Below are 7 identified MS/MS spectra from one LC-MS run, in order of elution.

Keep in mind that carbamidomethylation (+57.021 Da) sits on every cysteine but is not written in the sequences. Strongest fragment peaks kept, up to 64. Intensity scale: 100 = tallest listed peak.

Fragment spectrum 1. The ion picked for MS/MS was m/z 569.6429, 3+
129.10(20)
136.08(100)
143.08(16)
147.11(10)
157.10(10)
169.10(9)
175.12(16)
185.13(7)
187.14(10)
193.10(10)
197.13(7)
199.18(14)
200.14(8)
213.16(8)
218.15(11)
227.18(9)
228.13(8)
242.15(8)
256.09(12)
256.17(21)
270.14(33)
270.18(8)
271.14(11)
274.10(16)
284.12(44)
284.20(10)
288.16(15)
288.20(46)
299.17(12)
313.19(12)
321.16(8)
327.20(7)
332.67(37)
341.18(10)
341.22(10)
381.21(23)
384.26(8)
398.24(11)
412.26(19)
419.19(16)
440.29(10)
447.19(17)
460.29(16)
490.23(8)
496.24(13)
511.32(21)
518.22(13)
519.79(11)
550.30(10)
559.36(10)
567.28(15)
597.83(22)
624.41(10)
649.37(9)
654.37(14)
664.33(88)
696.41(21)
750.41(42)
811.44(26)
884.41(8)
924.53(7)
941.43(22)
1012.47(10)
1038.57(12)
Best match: AAIGVVLAAGGYPADYAK, probability 0.99
Precursor error: +1.7 ppm
Bond coverage: 15 of 17
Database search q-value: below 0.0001
Measured neutral mass: 1705.907 Da
Order not fixed by the main ion series: G11-Y12
Peaks accounted for:
129.10(20) (y1-H2O)
136.08(100) (imm Y)
143.08(16) (b2)
147.11(10) (y1)
157.10(10) (?)
169.10(9) (?)
175.12(16) (?)
185.13(7) (?)
187.14(10) (?)
193.10(10) (?)
197.13(7) (?)
199.18(14) (?)
200.14(8) (y2-H2O)
213.16(8) (?)
218.15(11) (y2)
227.18(9) (?)
228.13(8) (?)
242.15(8) (internal-AIG)
256.09(12) (?)
256.17(21) (b3)
270.14(33) (?)
270.18(8) (internal-IGV)
271.14(11) (?)
274.10(16) (?)
284.12(44) (internal-PAD)
284.20(10) (internal-VLA)
288.16(15) (?)
288.20(46) (?)
299.17(12) (?)
313.19(12) (b4)
321.16(8) (?)
327.20(7) (?)
332.67(37) (y6++)
341.18(10) (?)
341.22(10) (internal-AIGV)
381.21(23) (y3)
384.26(8) (a5)
398.24(11) (?)
412.26(19) (b5)
419.19(16) (?)
440.29(10) (?)
447.19(17) (internal-YPAD)
460.29(16) (?)
490.23(8) (?)
496.24(13) (y4)
511.32(21) (b6)
518.22(13) (internal-PADYA)
519.79(11) (?)
550.30(10) (?)
559.36(10) (?)
567.28(15) (y5)
597.83(22) (?)
624.41(10) (b7)
649.37(9) (?)
654.37(14) (?)
664.33(88) (y6)
696.41(21) (?)
750.41(42) (?)
811.44(26) (?)
884.41(8) (y8)
924.53(7) (?)
941.43(22) (y9)
1012.47(10) (y10)
1038.57(12) (?)
Probable second peptide in the scan: SSILLGVNIDHVATLR [z=3] - y1 175.12 | b3 288.16 | y2 288.20 | y4 460.29 | y5 559.36 | y6 696.41 | y7 811.44 | y8 924.53 | y9 1038.57

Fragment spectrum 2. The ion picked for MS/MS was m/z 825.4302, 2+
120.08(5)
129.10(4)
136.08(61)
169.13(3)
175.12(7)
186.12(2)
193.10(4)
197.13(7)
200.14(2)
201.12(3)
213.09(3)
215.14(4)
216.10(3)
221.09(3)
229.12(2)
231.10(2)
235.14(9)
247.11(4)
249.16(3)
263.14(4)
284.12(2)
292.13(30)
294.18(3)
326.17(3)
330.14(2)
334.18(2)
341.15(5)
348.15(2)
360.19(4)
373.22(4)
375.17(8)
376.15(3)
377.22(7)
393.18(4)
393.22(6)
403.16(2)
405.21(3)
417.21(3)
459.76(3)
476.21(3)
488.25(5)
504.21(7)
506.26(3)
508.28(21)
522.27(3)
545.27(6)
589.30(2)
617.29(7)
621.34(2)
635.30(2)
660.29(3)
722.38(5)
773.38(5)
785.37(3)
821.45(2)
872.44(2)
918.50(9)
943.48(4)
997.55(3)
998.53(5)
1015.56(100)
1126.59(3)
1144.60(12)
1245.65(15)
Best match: AGYLTEPPVTVEAFR, probability 0.99
Precursor error: -0.1 ppm
Bond coverage: 11 of 14
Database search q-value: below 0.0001
Measured neutral mass: 1648.846 Da
Order not fixed by the main ion series: A1-Y3, A13-F14
Peaks accounted for:
120.08(5) (imm F)
129.10(4) (?)
136.08(61) (imm Y)
169.13(3) (internal-PV-CO)
175.12(7) (y1)
186.12(2) (?)
193.10(4) (internal-GY-CO)
197.13(7) (internal-PV)
200.14(2) (?)
201.12(3) (internal-VT)
213.09(3) (internal-TE-H2O)
215.14(4) (internal-LT)
216.10(3) (?)
221.09(3) (internal-GY)
229.12(2) (internal-VE)
231.10(2) (internal-TE)
235.14(9) (?)
247.11(4) (?)
249.16(3) (?)
263.14(4) (?)
284.12(2) (?)
292.13(30) (b3)
294.18(3) (internal-PPV)
326.17(3) (?)
330.14(2) (internal-EAF-H2O)
334.18(2) (internal-GYL)
341.15(5) (?)
348.15(2) (internal-EAF)
360.19(4) (?)
373.22(4) (?)
375.17(8) (?)
376.15(3) (?)
377.22(7) (a4)
393.18(4) (?)
393.22(6) (y3)
403.16(2) (?)
405.21(3) (b4)
417.21(3) (?)
459.76(3) (y8++)
476.21(3) (?)
488.25(5) (b5-H2O)
504.21(7) (?)
506.26(3) (b5)
508.28(21) (y9++)
522.27(3) (y4)
545.27(6) (?)
589.30(2) (?)
617.29(7) (b6-H2O)
621.34(2) (y5)
635.30(2) (b6)
660.29(3) (?)
722.38(5) (y6)
773.38(5) (?)
785.37(3) (?)
821.45(2) (y7)
872.44(2) (?)
918.50(9) (y8)
943.48(4) (?)
997.55(3) (y9-H2O)
998.53(5) (y9-NH3)
1015.56(100) (y9)
1126.59(3) (y10-H2O)
1144.60(12) (y10)
1245.65(15) (y11)

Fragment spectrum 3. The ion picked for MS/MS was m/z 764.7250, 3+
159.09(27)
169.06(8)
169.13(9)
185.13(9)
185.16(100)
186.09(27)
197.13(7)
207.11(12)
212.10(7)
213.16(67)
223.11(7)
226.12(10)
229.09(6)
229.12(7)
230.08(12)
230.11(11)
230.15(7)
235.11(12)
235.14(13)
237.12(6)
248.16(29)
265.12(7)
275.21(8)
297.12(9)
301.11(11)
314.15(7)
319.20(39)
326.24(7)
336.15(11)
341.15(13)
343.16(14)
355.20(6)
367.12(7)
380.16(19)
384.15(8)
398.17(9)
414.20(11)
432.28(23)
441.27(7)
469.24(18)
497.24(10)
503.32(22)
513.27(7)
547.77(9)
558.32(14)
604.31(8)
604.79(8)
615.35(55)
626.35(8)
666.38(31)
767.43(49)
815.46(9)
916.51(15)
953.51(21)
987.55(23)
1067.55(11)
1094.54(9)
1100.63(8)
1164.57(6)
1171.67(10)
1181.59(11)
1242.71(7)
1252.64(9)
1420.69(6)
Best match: LVIDNATQGQANNWTYALATK, probability 0.99
Precursor error: -0.6 ppm
Bond coverage: 14 of 20
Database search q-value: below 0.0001
Measured neutral mass: 2291.153 Da
Order not fixed by the main ion series: L1-V2, N5-A6, T7-Q10, T20-K21
Peaks accounted for:
159.09(27) (imm W)
169.06(8) (?)
169.13(9) (?)
185.13(9) (internal-AL)
185.16(100) (a2)
186.09(27) (internal-NA)
197.13(7) (?)
207.11(12) (internal-YA-CO)
212.10(7) (internal-TQ-H2O)
213.16(67) (b2)
223.11(7) (?)
226.12(10) (?)
229.09(6) (internal-NN)
229.12(7) (internal-ID)
230.08(12) (internal-DN)
230.11(11) (internal-TQ)
230.15(7) (y2-H2O)
235.11(12) (internal-YA)
235.14(13) (?)
237.12(6) (internal-TY-CO)
248.16(29) (y2)
265.12(7) (internal-TY)
275.21(8) (?)
297.12(9) (?)
301.11(11) (internal-DNA)
314.15(7) (internal-QGQ)
319.20(39) (y3)
326.24(7) (b3)
336.15(11) (internal-TYA)
341.15(13) (?)
343.16(14) (internal-IDN)
355.20(6) (?)
367.12(7) (?)
380.16(19) (?)
384.15(8) (?)
398.17(9) (?)
414.20(11) (internal-IDNA)
432.28(23) (y4)
441.27(7) (b4)
469.24(18) (?)
497.24(10) (?)
503.32(22) (y5)
513.27(7) (?)
547.77(9) (?)
558.32(14) (?)
604.31(8) (?)
604.79(8) (?)
615.35(55) (?)
626.35(8) (b6)
666.38(31) (y6)
767.43(49) (y7)
815.46(9) (?)
916.51(15) (?)
953.51(21) (y8)
987.55(23) (?)
1067.55(11) (y9)
1094.54(9) (b11-NH3)
1100.63(8) (?)
1164.57(6) (y10-NH3)
1171.67(10) (?)
1181.59(11) (y10)
1242.71(7) (?)
1252.64(9) (y11)
1420.69(6) (y13-NH3)

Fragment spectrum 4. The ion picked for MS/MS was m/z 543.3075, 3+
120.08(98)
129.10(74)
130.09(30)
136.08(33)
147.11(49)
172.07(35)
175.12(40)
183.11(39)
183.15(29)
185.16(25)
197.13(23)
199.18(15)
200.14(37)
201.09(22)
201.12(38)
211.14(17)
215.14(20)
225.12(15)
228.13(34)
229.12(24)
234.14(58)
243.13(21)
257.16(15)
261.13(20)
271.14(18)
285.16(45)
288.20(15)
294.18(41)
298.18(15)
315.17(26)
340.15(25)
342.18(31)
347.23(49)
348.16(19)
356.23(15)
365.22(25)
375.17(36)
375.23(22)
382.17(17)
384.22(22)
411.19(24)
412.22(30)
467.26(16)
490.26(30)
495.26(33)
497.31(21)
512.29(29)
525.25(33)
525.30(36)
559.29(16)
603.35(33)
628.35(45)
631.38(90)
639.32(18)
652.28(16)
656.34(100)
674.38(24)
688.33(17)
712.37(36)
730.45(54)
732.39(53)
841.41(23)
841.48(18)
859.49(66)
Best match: MPISNIIEVGNIISK, probability 0.99
Precursor error: -0.5 ppm
Bond coverage: 8 of 14
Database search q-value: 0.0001
Measured neutral mass: 1626.901 Da
Order not fixed by the main ion series: M1-I3, S4-I6, G10-I12
Peaks accounted for:
120.08(98) (?)
129.10(74) (y1-H2O)
130.09(30) (y1-NH3)
136.08(33) (?)
147.11(49) (y1)
172.07(35) (?)
175.12(40) (?)
183.11(39) (?)
183.15(29) (?)
185.16(25) (?)
197.13(23) (?)
199.18(15) (?)
200.14(37) (?)
201.09(22) (?)
201.12(38) (?)
211.14(17) (?)
215.14(20) (?)
225.12(15) (?)
228.13(34) (?)
229.12(24) (?)
234.14(58) (y2)
243.13(21) (?)
257.16(15) (?)
261.13(20) (?)
271.14(18) (internal-VGN)
285.16(45) (internal-GNI)
288.20(15) (?)
294.18(41) (?)
298.18(15) (internal-PIS)
315.17(26) (internal-ISN)
340.15(25) (?)
342.18(31) (b3)
347.23(49) (y3)
348.16(19) (?)
356.23(15) (?)
365.22(25) (?)
375.17(36) (?)
375.23(22) (?)
382.17(17) (?)
384.22(22) (internal-VGNI)
411.19(24) (?)
412.22(30) (internal-PISN)
467.26(16) (?)
490.26(30) (?)
495.26(33) (?)
497.31(21) (?)
512.29(29) (?)
525.25(33) (b5-H2O)
525.30(36) (internal-PISNI)
559.29(16) (?)
603.35(33) (?)
628.35(45) (a6)
631.38(90) (y6)
639.32(18) (b6-NH3)
652.28(16) (?)
656.34(100) (b6)
674.38(24) (?)
688.33(17) (?)
712.37(36) (?)
730.45(54) (y7)
732.39(53) (?)
841.41(23) (?)
841.48(18) (y8-H2O)
859.49(66) (y8)

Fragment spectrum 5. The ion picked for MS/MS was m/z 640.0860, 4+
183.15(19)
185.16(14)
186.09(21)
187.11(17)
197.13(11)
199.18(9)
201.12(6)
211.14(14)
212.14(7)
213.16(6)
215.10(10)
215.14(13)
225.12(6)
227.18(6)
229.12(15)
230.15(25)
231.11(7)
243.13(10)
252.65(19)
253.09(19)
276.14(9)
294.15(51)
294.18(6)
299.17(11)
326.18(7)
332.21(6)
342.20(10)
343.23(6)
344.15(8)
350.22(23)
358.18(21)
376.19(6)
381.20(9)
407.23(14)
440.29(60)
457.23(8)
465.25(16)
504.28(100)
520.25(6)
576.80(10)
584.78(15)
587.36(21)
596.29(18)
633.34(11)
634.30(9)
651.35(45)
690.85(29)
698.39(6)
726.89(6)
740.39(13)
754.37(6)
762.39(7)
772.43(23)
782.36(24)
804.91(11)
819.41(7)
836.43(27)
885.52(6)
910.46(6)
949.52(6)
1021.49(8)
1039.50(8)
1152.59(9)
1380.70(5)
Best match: LVHDMWKELLDVELGQFPIM[Oxidation]K, probability 0.99
Precursor error: +1.1 ppm
Bond coverage: 17 of 20
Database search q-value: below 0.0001
Measured neutral mass: 2556.315 Da
Order not fixed by the main ion series: L1-V2, G15-Q16, M20-K21
Peaks accounted for:
183.15(19) (internal-PI-CO)
185.16(14) (a2)
186.09(21) (internal-GQ)
187.11(17) (internal-DV-CO)
197.13(11) (?)
199.18(9) (internal-LL-CO)
201.12(6) (internal-LD-CO)
211.14(14) (internal-PI)
212.14(7) (?)
213.16(6) (b2)
215.10(10) (internal-DV)
215.14(13) (internal-EL-CO)
225.12(6) (internal-EL-H2O)
227.18(6) (internal-LL)
229.12(15) (internal-LD)
230.15(25) (y2-CH4SO)
231.11(7) (?)
243.13(10) (internal-EL)
252.65(19) (y4++)
253.09(19) (internal-HD)
276.14(9) (y2-H2O)
294.15(51) (y2)
294.18(6) (y5-CH4SO++)
299.17(11) (internal-LGQ)
326.18(7) (y5++)
332.21(6) (b3-H2O)
342.20(10) (internal-LLD)
343.23(6) (y3-CH4SO)
344.15(8) (internal-DVE)
350.22(23) (b3)
358.18(21) (internal-PIM[Oxidation])
376.19(6) (?)
381.20(9) (?)
407.23(14) (y3)
440.29(60) (y4-CH4SO)
457.23(8) (internal-LDVE)
465.25(16) (b4)
504.28(100) (y4)
520.25(6) (b8++)
576.80(10) (b9++)
584.78(15) (?)
587.36(21) (y5-CH4SO)
596.29(18) (b5)
633.34(11) (b10++)
634.30(9) (?)
651.35(45) (y5)
690.85(29) (b11++)
698.39(6) (?)
726.89(6) (?)
740.39(13) (b12++)
754.37(6) (a6)
762.39(7) (y6-NH3)
772.43(23) (y7-CH4SO)
782.36(24) (b6)
804.91(11) (b13++)
819.41(7) (y7-NH3)
836.43(27) (y7)
885.52(6) (y8-CH4SO)
910.46(6) (b7)
949.52(6) (y8)
1021.49(8) (b8-H2O)
1039.50(8) (b8)
1152.59(9) (b9)
1380.70(5) (b11)

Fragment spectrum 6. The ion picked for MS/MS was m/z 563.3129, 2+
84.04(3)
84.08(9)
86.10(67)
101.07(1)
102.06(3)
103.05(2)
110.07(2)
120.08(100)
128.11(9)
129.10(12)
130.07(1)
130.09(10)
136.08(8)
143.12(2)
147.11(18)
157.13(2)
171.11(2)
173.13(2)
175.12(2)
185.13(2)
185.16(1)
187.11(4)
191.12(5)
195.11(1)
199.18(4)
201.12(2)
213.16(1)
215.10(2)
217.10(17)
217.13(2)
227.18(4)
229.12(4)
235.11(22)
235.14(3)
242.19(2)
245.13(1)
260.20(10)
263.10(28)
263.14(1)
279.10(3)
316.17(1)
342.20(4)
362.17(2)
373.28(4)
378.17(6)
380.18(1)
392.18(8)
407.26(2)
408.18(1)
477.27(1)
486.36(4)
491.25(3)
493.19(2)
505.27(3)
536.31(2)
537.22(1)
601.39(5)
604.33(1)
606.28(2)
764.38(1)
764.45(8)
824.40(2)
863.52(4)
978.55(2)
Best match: FDVYDLLLK, probability 0.99
Precursor error: -0.5 ppm
Bond coverage: 8 of 8
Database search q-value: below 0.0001
Measured neutral mass: 1124.611 Da
Order not fixed by the main ion series: none
Peaks accounted for:
84.04(3) (?)
84.08(9) (imm K-NH3)
86.10(67) (imm L/I)
101.07(1) (?)
102.06(3) (?)
103.05(2) (?)
110.07(2) (?)
120.08(100) (imm F)
128.11(9) (?)
129.10(12) (y1-H2O)
130.07(1) (?)
130.09(10) (y1-NH3)
136.08(8) (imm Y)
143.12(2) (?)
147.11(18) (y1)
157.13(2) (?)
171.11(2) (?)
173.13(2) (?)
175.12(2) (?)
185.13(2) (?)
185.16(1) (?)
187.11(4) (internal-DV-CO)
191.12(5) (?)
195.11(1) (?)
199.18(4) (internal-LL-CO)
201.12(2) (internal-DL-CO)
213.16(1) (?)
215.10(2) (internal-DV)
217.10(17) (?)
217.13(2) (?)
227.18(4) (internal-LL)
229.12(4) (internal-DL)
235.11(22) (a2)
235.14(3) (internal-VY-CO)
242.19(2) (y2-H2O)
245.13(1) (?)
260.20(10) (y2)
263.10(28) (b2)
263.14(1) (internal-VY)
279.10(3) (internal-YD)
316.17(1) (?)
342.20(4) (internal-DLL)
362.17(2) (b3)
373.28(4) (y3)
378.17(6) (internal-DVY)
380.18(1) (?)
392.18(8) (internal-YDL)
407.26(2) (?)
408.18(1) (?)
477.27(1) (?)
486.36(4) (y4)
491.25(3) (internal-VYDL)
493.19(2) (internal-DVYD)
505.27(3) (internal-YDLL)
536.31(2) (?)
537.22(1) (?)
601.39(5) (y5)
604.33(1) (?)
606.28(2) (?)
764.38(1) (?)
764.45(8) (y6)
824.40(2) (?)
863.52(4) (y7)
978.55(2) (y8)

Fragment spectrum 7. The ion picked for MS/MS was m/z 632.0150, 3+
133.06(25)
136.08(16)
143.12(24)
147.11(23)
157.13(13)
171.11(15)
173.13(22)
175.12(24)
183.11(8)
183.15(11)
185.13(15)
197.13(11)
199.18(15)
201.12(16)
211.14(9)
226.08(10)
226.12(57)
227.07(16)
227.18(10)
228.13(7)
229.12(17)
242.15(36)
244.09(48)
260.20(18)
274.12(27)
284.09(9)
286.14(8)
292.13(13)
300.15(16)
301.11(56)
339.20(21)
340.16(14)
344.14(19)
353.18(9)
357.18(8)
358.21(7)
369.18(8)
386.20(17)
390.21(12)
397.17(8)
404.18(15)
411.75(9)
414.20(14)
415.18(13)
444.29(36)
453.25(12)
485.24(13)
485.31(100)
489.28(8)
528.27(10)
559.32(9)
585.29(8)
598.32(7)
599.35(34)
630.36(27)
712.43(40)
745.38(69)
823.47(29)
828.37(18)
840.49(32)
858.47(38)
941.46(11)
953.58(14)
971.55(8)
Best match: DQGIALDDLLQLNPQIK, probability 0.99
Precursor error: +1.3 ppm
Bond coverage: 13 of 16
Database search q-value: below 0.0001
Measured neutral mass: 1893.023 Da
Order not fixed by the main ion series: D1-Q2, P14-Q15
Peaks accounted for:
133.06(25) (?)
136.08(16) (?)
143.12(24) (?)
147.11(23) (y1)
157.13(13) (?)
171.11(15) (?)
173.13(22) (?)
175.12(24) (?)
183.11(8) (?)
183.15(11) (?)
185.13(15) (?)
197.13(11) (?)
199.18(15) (?)
201.12(16) (?)
211.14(9) (?)
226.08(10) (b2-H2O)
226.12(57) (?)
227.07(16) (b2-NH3)
227.18(10) (?)
228.13(7) (?)
229.12(17) (?)
242.15(36) (internal-GIA)
244.09(48) (b2)
260.20(18) (y2)
274.12(27) (?)
284.09(9) (b3-NH3)
286.14(8) (?)
292.13(13) (?)
300.15(16) (internal-ALD)
301.11(56) (b3)
339.20(21) (internal-PQI)
340.16(14) (internal-NPQ)
344.14(19) (internal-LDD)
353.18(9) (?)
357.18(8) (?)
358.21(7) (?)
369.18(8) (?)
386.20(17) (a4)
390.21(12) (?)
397.17(8) (b4-NH3)
404.18(15) (?)
411.75(9) (?)
414.20(14) (b4)
415.18(13) (internal-ALDD)
444.29(36) (?)
453.25(12) (internal-QLNP)
485.24(13) (b5)
485.31(100) (y4)
489.28(8) (?)
528.27(10) (?)
559.32(9) (?)
585.29(8) (?)
598.32(7) (b6)
599.35(34) (y5)
630.36(27) (?)
712.43(40) (y6)
745.38(69) (?)
823.47(29) (y7-NH3)
828.37(18) (b8)
840.49(32) (y7)
858.47(38) (?)
941.46(11) (b9)
953.58(14) (y8)
971.55(8) (?)

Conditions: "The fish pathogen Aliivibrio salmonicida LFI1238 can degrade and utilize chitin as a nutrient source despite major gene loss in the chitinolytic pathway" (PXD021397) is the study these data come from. The sample comes from Aliivibrio salmonicida LFI1238. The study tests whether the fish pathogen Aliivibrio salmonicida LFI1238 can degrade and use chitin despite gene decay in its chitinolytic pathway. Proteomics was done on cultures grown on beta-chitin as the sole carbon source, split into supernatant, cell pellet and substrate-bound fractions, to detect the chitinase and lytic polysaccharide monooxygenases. The protease here was trypsin. The mass spectrometer used was Q Exactive, with HCD as the fragmentation method.